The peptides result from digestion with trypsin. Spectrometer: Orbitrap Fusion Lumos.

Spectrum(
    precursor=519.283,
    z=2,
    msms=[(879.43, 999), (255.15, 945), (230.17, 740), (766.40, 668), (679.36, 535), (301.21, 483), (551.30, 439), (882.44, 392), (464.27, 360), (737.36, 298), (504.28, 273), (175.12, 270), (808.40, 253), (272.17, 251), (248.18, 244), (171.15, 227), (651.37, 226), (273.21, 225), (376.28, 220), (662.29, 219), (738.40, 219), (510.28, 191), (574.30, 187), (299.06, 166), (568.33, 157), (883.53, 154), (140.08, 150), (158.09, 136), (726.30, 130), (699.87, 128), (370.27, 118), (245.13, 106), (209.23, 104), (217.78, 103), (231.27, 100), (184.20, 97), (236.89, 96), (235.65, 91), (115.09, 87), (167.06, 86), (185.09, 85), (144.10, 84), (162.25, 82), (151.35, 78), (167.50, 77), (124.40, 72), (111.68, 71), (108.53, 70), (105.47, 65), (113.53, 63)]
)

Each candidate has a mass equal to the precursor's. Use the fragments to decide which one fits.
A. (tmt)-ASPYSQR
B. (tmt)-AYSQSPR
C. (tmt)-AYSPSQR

B

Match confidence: very high, 99%
Peak annotations: y1 175.12; y2 272.17; y5 574.30; y6 737.36; b1 301.21; b2 464.27; b3 551.30; b4 679.36; b5 766.40; y1-NH3 158.09; y2-NH3 255.15; a1 273.21; a4 651.37; a5 738.40; p-H2O++ 510.28; SP internal 185.09; tag ion 230.17